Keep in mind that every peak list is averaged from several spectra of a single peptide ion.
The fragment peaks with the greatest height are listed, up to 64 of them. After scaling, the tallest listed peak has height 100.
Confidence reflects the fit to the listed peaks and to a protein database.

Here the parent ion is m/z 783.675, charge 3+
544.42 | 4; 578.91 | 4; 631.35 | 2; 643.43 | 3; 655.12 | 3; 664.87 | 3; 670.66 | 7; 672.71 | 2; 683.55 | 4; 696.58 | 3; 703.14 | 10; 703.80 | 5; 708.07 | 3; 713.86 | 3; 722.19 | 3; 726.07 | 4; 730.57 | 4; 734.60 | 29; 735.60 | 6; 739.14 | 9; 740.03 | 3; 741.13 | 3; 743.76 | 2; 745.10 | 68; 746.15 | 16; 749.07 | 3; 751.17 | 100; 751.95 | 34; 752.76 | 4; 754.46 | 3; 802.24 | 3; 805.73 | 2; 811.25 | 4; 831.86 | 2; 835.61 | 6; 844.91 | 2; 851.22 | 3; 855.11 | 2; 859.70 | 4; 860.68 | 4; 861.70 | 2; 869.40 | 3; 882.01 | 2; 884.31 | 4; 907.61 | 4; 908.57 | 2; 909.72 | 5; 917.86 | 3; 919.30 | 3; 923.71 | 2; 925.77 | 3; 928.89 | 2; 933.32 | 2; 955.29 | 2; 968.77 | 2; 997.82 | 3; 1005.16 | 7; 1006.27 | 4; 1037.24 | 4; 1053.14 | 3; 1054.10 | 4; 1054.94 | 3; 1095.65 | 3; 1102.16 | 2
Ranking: {"LEC(+57.02)EVGKRDS(+79.97)GMINC(+57.02)LMEK": "99%"}
PTMs: carbamidomethylation on C3, phosphorylation on S10 and carbamidomethylation on C15
Chemical formula: C91H158N27O35PS4
Explained intensity: 26%
Bond coverage: 2 of 18
Stretches of unproven order: L1-E2, C3-V5, G6-K19
Identified fragments:
578.91,b10-H3PO4++
631.35,b5+
703.14,y17+++
751.17,parent-H3PO4+++
1053.14,b18-H3PO4++

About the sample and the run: Derived from Plasmodium falciparum. Fragmentation used: CID. Expect fragment mass errors of up to 0.5 m/z.